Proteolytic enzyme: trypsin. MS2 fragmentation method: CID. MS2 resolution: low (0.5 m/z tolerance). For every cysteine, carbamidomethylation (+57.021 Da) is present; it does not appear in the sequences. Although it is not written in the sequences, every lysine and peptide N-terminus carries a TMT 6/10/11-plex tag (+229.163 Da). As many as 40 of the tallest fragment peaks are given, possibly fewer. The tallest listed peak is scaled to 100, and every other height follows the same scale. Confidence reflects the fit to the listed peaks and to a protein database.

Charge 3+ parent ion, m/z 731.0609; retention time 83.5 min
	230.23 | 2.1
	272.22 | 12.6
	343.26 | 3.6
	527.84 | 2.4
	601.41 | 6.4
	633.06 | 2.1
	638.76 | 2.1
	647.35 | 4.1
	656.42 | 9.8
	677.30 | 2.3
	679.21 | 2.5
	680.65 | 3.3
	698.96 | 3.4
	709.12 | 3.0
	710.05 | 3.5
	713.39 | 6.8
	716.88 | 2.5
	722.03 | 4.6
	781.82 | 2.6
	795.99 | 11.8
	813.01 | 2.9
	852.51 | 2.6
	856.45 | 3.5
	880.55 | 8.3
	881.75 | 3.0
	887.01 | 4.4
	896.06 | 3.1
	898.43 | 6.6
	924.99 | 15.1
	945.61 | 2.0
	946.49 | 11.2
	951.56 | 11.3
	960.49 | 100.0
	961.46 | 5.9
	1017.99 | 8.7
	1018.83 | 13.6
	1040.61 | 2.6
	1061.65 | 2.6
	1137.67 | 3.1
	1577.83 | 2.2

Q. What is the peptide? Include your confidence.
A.
* IHSLAEGAERPAEISEPR (confidence 99%)

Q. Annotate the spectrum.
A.
272.22: y2
343.26: b1
527.84: y9++
601.41: y5
656.42: y12++
680.65: b4
713.39: y6-NH3
795.99: b13++
813.01: y15++
856.45: y16++
880.55: b6
881.75: b6 iso1
887.01: b15-H2O++
896.06: b15++
898.43: y8
924.99: y17++
951.56: b16-H2O++
960.49: b16++
1137.67: b9

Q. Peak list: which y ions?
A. y2, y5, y8, y9, y12, y15, y16 and y17.

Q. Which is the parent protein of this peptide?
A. Large ribosomal subunit protein uL4m (Mrpl4, Q9DCU6), residues 21 to 38.